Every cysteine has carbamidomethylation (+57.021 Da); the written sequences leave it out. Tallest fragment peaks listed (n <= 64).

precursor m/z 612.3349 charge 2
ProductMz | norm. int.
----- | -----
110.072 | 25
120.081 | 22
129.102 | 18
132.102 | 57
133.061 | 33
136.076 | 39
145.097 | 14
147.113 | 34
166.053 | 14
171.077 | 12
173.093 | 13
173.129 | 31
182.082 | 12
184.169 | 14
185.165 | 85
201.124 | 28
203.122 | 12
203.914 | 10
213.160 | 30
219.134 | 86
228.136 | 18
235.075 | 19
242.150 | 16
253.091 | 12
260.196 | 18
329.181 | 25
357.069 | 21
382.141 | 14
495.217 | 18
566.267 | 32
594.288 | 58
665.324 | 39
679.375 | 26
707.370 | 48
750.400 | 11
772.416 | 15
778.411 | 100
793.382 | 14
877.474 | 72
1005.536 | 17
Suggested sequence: LVEDHLAVQSL [99%]
PTMs: none
Chemical formula: C54H90N14O18
Error: -0.4 ppm
Explained intensity: 60%
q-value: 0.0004
Peak identities: y1 = 132.10; y2 = 219.13; b2 = 213.16; b5 = 594.29; b6 = 707.37; b7 = 778.41; b8 = 877.47; b9 = 1005.54; y2-H2O = 201.12; y3-H2O = 329.18; a2 = 185.17; a6 = 679.38; int(VQ) = 228.14; int(DH) = 253.09; int(EDHL) = 495.22; imm. H = 110.07

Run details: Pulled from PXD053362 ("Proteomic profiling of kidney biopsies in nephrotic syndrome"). Sample species: Homo sapiens. Kidney biopsies from children and adults with idiopathic nephrotic syndrome, classified as minimal change disease or focal segmental glomerulosclerosis across three age groups, were laser-microdissected into glomeruli and tubulointerstitium and analysed by label-free proteomics. The aim was to find proteomic patterns related to histological pattern and age. Recorded for this sample: material: laser-microdissected kidney biopsy tissue (FFPE); clinical group: idiopathic nephrotic syndrome. Enzymatic digestion was performed using trypsin. Fragment spectra were generated by HCD and measured on Orbitrap Exploris 480.